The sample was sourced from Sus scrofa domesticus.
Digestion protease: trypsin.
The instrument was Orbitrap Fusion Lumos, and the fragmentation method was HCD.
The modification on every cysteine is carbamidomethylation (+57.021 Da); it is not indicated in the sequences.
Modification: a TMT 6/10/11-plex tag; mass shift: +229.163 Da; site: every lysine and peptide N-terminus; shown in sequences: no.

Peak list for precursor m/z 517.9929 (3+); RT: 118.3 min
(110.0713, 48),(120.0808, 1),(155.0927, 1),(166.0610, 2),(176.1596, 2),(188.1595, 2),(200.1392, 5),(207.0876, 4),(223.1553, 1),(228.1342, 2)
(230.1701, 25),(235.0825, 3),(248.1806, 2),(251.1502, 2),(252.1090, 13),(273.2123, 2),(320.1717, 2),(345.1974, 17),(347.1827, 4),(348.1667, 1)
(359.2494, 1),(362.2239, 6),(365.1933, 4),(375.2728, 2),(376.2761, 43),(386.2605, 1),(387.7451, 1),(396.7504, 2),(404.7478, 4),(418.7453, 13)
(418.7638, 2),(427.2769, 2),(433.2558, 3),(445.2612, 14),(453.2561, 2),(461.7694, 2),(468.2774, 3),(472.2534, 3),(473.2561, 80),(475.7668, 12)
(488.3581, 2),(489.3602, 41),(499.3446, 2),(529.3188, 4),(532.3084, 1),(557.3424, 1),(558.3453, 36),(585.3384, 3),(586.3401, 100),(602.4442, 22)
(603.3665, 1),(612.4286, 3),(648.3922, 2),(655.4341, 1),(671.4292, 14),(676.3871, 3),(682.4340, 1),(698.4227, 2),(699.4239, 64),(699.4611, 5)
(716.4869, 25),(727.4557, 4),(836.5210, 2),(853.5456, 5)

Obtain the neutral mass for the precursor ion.
M = (m/z − 1.00728) × 3 = 1550.957 Da.

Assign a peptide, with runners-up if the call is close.
* DQLIHNLLK | 99%

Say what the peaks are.
- y1, 376.2761
- y2, 489.3602
- y3, 602.4442
- y4, 716.4869
- y5, 853.5456
- y5^2+, 427.2769
- b1, 345.1974
- b2, 473.2561
- b3, 586.3401
- b4, 699.4239
- b5^2+, 418.7453
- b6^2+, 475.7668
- b7^2+, 532.3084
- y1-17, 359.2494
- y4-17, 699.4611
- y5-17, 836.5210
- y5-17^2+, 418.7638
- a2, 445.2612
- a3, 558.3453
- a4, 671.4292
- int. NL-28, 200.1392
- int. IH-28, 223.1553
- int. NL, 228.1342
- int. IH, 251.1502
- int. HN, 252.1090
- int. IHN, 365.1933
- imm(H), 110.0713
- tag ion, 230.1701